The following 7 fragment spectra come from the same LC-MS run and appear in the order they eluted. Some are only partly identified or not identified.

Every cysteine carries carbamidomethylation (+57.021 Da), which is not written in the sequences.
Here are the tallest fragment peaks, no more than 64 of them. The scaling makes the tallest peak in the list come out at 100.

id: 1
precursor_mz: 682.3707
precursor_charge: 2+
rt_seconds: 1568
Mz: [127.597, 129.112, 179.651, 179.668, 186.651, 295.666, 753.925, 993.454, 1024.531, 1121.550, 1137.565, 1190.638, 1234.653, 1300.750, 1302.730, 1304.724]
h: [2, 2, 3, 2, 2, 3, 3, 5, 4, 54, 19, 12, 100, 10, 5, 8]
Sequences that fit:
#1 IIKTPM[Oxidation]DMGTIK [0.45]
#2 IIKTPMDM[Oxidation]GTIK [0.45]
Assignments (best match): z9 at 993.454, c10 at 1121.550, y10 at 1137.565, c11 at 1234.653

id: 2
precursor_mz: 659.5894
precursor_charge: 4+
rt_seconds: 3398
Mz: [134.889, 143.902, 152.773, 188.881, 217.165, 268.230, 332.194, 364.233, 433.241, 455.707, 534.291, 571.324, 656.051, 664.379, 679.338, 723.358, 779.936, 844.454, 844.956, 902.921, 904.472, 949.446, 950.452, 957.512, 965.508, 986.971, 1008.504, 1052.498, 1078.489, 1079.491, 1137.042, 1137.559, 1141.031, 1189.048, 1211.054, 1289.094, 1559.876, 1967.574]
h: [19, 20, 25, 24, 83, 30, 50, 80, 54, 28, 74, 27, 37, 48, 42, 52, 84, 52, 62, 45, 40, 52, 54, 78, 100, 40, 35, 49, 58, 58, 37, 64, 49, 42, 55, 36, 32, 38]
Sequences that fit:
#1 FAKM[Oxidation]PDEPEEPVVAVSSPAVPPPTK [0.60]
Assignments: c3 at 364.233, c6 at 723.358, z16^2+ at 779.936, z17^2+ at 844.454, z17^2+ iso1 at 844.956, c8 at 949.446, c8 iso1 at 950.452, z19^2+ at 957.512, c9 at 1078.489, c9 iso1 at 1079.491, z22^2+ at 1137.042, z16+H at 1559.876

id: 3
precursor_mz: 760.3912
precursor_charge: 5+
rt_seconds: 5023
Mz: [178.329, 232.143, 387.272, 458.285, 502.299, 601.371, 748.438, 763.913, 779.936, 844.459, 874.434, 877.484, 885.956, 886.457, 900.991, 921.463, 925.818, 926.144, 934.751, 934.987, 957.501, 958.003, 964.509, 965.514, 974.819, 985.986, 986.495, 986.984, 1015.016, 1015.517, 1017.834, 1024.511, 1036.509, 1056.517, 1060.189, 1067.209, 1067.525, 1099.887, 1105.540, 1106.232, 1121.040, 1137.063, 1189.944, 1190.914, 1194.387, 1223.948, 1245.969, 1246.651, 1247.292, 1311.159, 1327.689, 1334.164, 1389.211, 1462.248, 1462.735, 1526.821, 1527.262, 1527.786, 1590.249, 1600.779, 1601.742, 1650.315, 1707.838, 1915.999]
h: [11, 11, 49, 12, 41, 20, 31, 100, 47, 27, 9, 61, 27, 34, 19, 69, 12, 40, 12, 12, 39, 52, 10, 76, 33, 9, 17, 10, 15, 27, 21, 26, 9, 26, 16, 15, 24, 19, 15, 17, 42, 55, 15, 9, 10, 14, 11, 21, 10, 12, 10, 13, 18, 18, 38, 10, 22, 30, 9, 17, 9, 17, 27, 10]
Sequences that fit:
#1 KLQDVFEM[Oxidation]RFAKM[Oxidation]PDEPEEPVVAVSSPAVPPPTK [0.90]
Calculated mass: 3796.9056 Da
Assignments: z2 at 232.143, c3 at 387.272, c4 at 502.299, c5 at 601.371, c6 at 748.438, c12^2+ at 763.913, z16^2+ at 779.936, z17^2+ at 844.459, c7 at 877.484, c14^2+ at 885.956, c14^2+ iso1 at 886.457, z26^3+ at 925.818, z19^2+ at 957.501, z19^2+ iso1 at 958.003, c25^3+ at 974.819, z20^2+ at 1015.016, z20^2+ iso1 at 1015.517, z28^3+ at 1017.834, c8 at 1024.511, c17^2+ at 1056.517, z30^3+ at 1099.887, c18^2+ at 1121.040, z22^2+ at 1137.063, c32^3+ at 1189.944, c10 at 1327.689, c12 at 1526.821

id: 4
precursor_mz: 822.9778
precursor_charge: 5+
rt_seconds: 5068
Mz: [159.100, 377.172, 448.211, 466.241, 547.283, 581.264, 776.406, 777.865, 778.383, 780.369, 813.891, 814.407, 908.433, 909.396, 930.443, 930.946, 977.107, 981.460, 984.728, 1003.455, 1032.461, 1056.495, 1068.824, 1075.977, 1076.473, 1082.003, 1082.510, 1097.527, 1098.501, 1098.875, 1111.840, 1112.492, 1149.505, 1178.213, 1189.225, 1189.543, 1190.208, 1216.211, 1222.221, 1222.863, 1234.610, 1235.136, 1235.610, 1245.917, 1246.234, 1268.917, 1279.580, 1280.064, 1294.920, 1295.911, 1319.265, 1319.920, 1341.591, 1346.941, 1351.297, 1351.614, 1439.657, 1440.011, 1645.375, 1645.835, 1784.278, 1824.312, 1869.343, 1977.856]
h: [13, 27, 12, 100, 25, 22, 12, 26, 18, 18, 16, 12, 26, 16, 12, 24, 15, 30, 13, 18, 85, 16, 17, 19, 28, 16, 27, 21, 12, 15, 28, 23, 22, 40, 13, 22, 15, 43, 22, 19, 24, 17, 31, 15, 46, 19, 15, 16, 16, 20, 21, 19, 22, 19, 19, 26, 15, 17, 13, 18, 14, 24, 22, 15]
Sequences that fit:
#1 EYRDAQEFGADVRLM[Oxidation]FSNCYKYNPPDHEVVAM[Oxidation]AR [0.90]
Calculated mass: 4109.8459 Da
Assignments: z1 at 159.100, z3 at 377.172, z4 at 448.211, c3 at 466.241, z5 at 547.283, c4 at 581.264, c13^2+ at 777.865, c6 at 780.369, z14^2+ at 813.891, c7 at 909.396, c16^2+ at 981.460, z17^2+ at 1032.461, c8 at 1056.495, z18^2+ at 1075.977, z18^2+ iso1 at 1076.473, c18^2+ at 1082.003, c18^2+ iso1 at 1082.510, c9-H at 1112.492, z19^2+ at 1149.505, c29^3+ at 1189.225, z31^3+ at 1216.211, c30^3+ at 1222.221, c31^3+ at 1245.917, z21^2+ at 1279.580, c32^3+ at 1294.920

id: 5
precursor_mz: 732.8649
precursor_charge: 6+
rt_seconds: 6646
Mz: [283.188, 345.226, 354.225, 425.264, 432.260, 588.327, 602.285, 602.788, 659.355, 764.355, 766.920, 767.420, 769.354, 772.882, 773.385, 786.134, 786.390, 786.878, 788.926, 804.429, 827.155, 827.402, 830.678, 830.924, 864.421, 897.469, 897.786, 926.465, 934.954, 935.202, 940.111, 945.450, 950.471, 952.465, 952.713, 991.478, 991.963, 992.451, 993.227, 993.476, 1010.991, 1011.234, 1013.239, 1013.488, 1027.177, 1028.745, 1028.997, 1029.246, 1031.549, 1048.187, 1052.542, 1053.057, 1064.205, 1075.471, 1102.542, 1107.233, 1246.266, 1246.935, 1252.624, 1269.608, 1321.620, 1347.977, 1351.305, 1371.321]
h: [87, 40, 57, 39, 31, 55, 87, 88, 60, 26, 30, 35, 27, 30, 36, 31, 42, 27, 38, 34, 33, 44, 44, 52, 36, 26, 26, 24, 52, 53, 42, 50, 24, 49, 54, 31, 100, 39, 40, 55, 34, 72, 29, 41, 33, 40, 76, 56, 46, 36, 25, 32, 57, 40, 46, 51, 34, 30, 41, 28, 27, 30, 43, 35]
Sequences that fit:
#1 KHAAYAWPFYKPVDVEALGLHDYCDIIKHPM[Oxidation]DM[Oxidation]STIK [0.90]
Calculated mass: 4391.1217 Da
Assignments: c2 at 283.188, z3 at 345.226, c3 at 354.225, c4 at 425.264, z4 at 432.260, c5 at 588.327, z10^2+ at 602.285, z10^2+ iso1 at 602.788, c6 at 659.355, z13^2+ at 772.882, z13^2+ iso1 at 773.385, c13^2+ at 788.926, c21^3+ at 804.429, c24^3+ at 950.471, c18^2+ at 1052.542, c27^3+ at 1064.205, z9 at 1075.471, c10 at 1252.624

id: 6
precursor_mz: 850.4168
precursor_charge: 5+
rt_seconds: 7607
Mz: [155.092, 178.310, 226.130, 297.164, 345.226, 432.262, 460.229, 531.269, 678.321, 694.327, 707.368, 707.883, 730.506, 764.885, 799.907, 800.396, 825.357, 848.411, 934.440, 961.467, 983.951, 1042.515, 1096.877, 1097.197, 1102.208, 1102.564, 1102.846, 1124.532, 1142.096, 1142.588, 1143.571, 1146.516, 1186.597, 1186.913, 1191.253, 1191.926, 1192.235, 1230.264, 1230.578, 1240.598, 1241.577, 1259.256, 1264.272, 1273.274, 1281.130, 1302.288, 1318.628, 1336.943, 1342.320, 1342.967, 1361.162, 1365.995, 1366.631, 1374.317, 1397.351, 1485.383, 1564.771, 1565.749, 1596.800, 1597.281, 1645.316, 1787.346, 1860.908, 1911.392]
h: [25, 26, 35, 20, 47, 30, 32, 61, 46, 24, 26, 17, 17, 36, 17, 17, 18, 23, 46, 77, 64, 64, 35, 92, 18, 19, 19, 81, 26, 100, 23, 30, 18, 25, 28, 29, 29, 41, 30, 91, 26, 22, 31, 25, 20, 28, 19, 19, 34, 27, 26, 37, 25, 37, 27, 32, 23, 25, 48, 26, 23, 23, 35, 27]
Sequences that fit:
#1 HAAYAWPFYKPVDVEALGLHDYCDIIKHPM[Oxidation]DMSTIK [0.50]
#2 HAAYAWPFYKPVDVEALGLHDYCDIIKHPMDM[Oxidation]STIK [0.40]
Assignments (best match): c1 at 155.092, c2 at 226.130, c3 at 297.164, z3 at 345.226, z4 at 432.262, c4 at 460.229, c5 at 531.269, z6 at 678.321, z12^2+ at 707.368, z13^2+ at 764.885, z7 at 825.357, z24^3+ at 934.440, c8 at 961.467, z16^2+ at 983.951, z27^3+ at 1042.515, z28^3+ at 1096.877, c9 at 1124.532, c20^2+ at 1142.096, c30^3+ at 1191.253, c32^3+ at 1273.274, c22^2+ at 1281.130, c33^3+ at 1302.288, c23^2+ at 1361.162

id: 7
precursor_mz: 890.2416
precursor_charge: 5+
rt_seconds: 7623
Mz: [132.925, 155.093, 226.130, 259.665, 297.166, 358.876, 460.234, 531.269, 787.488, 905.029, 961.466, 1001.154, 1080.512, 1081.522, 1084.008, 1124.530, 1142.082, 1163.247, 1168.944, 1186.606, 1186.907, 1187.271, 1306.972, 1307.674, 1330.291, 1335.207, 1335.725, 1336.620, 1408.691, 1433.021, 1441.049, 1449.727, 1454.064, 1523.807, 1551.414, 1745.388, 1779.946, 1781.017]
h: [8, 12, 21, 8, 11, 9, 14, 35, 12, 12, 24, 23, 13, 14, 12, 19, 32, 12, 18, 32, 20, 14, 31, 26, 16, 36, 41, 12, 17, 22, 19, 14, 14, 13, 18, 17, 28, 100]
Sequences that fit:
#1 HAAYAWPFYKPVDVEALGLHDYCDIIKHPMDMSTIKSK [0.60]
Assignments: c1 at 155.093, c2 at 226.130, c3 at 297.166, c4 at 460.234, c5 at 531.269, c8 at 961.466, c9 at 1124.530, c20^2+ at 1142.082, z30^3+ at 1163.247

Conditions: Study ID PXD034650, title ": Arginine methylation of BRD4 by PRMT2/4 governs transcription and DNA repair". Sample: Homo sapiens. Sample details: strain: HEK293T; material: Myc-BRD4 immunoprecipitate gel band; genotype: overexpression of Myc-BRD4. Digested with trypsin. The spectra come from Orbitrap Fusion Lumos, and fragmentation was by ETD.